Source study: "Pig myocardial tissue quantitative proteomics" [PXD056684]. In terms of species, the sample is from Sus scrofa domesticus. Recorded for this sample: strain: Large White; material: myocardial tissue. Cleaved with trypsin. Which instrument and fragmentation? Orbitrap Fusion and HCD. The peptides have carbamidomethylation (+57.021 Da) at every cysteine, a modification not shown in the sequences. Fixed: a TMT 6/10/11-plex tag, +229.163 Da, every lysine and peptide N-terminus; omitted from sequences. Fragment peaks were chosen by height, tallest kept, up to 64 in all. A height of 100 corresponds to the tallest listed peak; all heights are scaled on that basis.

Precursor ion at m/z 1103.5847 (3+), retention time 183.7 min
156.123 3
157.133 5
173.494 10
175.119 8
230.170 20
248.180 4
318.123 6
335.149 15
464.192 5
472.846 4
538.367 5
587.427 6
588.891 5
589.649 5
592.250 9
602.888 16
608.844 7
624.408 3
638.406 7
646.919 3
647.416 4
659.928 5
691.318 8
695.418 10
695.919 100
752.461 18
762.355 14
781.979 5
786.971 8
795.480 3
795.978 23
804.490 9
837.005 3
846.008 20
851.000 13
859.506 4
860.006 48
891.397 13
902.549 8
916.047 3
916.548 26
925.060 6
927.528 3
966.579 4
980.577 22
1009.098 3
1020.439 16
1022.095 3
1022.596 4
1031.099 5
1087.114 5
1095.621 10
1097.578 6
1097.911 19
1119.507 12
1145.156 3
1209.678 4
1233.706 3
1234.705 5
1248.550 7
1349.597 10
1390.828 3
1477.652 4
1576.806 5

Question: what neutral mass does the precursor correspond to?
First m/z − 1.00728, then × 3: 3307.732 Da.

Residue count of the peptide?
22 residues.

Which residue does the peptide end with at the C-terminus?
Arginine, R.

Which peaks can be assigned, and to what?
{"175.119": "y1", "335.149": "y2", "464.192": "y3", "592.250": "y4", "691.318": "y5", "762.355": "y6", "891.397": "y7", "1020.439": "y8", "1119.507": "y9", "1248.550": "y10", "1349.597": "y11", "1477.652": "y12", "587.427": "b1", "472.846": "b2(2+)", "538.367": "b3(2+)", "602.888": "b4(2+)", "638.406": "b5(2+)", "1390.828": "b6", "695.919": "b6(2+)", "752.461": "b7(2+)", "795.978": "b8(2+)", "860.006": "b9(2+)", "916.548": "b10(2+)", "980.577": "b11(2+)", "1031.099": "b12(2+)", "1095.621": "b13(2+)", "1145.156": "b14(2+)", "1209.678": "b15(2+)", "318.123": "y2-NH3", "786.971": "b8-H2O(2+)", "851.000": "b9-H2O(2+)", "1022.095": "b12-H2O(2+)", "1022.596": "b12-NH3(2+)", "1087.114": "b13-NH3(2+)", "1097.578": "precursor-H2O(3+)", "1097.911": "precursor-NH3(3+)", "230.170": "tag ion"}

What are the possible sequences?
KKMEADLSQLQTEVEEAVQECR [99%]